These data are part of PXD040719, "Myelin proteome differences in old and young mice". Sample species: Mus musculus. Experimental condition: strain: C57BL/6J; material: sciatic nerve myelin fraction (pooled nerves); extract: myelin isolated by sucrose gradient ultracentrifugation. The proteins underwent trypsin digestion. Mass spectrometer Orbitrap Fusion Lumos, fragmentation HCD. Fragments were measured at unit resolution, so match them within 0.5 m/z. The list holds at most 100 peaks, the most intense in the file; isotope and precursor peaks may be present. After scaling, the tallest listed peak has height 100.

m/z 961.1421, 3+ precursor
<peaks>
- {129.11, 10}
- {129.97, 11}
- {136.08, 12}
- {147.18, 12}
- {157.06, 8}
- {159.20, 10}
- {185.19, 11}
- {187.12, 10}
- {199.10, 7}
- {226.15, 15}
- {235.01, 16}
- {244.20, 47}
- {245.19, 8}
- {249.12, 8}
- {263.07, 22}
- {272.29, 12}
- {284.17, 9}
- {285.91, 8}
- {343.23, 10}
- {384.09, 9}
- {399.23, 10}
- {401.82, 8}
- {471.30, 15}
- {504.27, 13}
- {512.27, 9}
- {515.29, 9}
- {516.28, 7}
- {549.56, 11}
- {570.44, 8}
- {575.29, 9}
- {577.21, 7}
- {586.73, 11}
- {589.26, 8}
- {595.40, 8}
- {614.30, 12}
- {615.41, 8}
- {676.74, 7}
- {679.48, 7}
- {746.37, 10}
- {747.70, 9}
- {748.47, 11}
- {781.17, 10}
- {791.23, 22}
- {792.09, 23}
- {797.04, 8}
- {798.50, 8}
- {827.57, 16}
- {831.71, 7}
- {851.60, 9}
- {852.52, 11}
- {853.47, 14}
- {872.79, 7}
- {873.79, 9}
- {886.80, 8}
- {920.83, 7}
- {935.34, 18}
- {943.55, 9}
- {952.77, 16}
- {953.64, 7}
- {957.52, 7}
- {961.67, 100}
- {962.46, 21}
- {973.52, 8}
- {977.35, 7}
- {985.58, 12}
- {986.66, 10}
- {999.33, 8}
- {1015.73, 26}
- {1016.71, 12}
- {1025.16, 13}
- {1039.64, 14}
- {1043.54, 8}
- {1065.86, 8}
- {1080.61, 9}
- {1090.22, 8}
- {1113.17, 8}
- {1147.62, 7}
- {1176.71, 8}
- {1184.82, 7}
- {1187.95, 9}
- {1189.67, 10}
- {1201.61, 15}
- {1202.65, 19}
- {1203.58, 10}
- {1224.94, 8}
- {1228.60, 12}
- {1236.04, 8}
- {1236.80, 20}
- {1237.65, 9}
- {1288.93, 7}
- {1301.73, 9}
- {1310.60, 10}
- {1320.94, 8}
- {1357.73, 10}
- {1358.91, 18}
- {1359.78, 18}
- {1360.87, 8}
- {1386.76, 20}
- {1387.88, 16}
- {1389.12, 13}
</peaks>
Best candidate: FDFPDELRPAVVHGVWYFNSPYPK with an M+1 precursor
Conf.: 60%
Runners-up: FDFPDELRPAVVHGVWYFN[+0.9840]SPYPK [15%]; FDFPDELR[+0.9840]PAVVHGVWYFNSPYPK [10%]
Protein match: Myelin-associated glycoprotein (Mag, P20917); Protein positions: 44-67; Precursor neutral mass: 2880.404 Da (M+1 peak)
Peaks accounted for (best match): 129.11 = y1-H2O | 136.08 = imm(Y) | 147.18 = y1 | 159.20 = imm(W) | 226.15 = y2-H2O | 235.01 = a2 | 244.20 = y2 | 263.07 = b2 | 504.27 = y4 | 679.48 = y11²⁺ | 791.23 = b14²⁺ | 792.09 = y20³⁺ | 852.52 = y7 | 1065.86 = y18²⁺ | 1187.95 = y20²⁺ | 1201.61 = y9 | 1357.73 = y11 | 1386.76 = b12 | 1387.88 = b12 M+1